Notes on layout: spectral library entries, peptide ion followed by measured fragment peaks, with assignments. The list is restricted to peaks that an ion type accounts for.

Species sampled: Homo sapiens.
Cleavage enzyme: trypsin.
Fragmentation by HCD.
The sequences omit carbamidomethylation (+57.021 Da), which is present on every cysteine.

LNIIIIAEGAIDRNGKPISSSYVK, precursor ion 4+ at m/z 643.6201
102.0553/6.2[imm. E] 129.1023/16.8[y1-H2O] 130.0860/4.4[y1-NH3]
136.0757/20.9[imm. Y] 147.1129/10.4[y1] 157.1336/5.2[internal-IA-CO]
173.1285/4.5[internal-IS-CO] 183.1128/12.7[internal-IS-H2O] 185.1284/8.7[internal-IA]
199.1804/53.3[internal-II-CO] 200.1392/17.7[a2] 201.1234/6.0[internal-IS]
211.1077/12.3[b2-NH3] 227.1753/40.6[internal-II] 228.1342/100.0[b2]
298.2108/4.7[internal-IIA] 313.2227/4.0[a3] 340.2593/10.1[internal-III]
341.2184/40.8[b3] 411.2937/3.7[internal-IIIA] 437.2769/4.7[b4-NH3]
440.7411/11.4[y8++] 454.3016/12.6[b4] 631.3326/11.0[y18+++]
668.3748/5.3[y12++] 669.0273/22.7[y19+++] 670.3422/9.4[y6]
706.7232/28.9[y20+++] 744.4182/19.5[y21+++] 782.1146/7.1[y22+++]
782.4446/18.0[b15++] 783.4302/7.2[y7] 846.4568/21.9[y16++]
880.4763/30.7[y8] 910.9799/19.0[y17++] 946.4971/60.2[y18++]
994.5355/3.5[y19-NH3++] 1003.0394/34.4[y19++] 1059.5847/15.9[y20++]
1116.1276/3.5[y21++] 1116.6309/7.0[y21++ isotope]
Posterior probability: 99%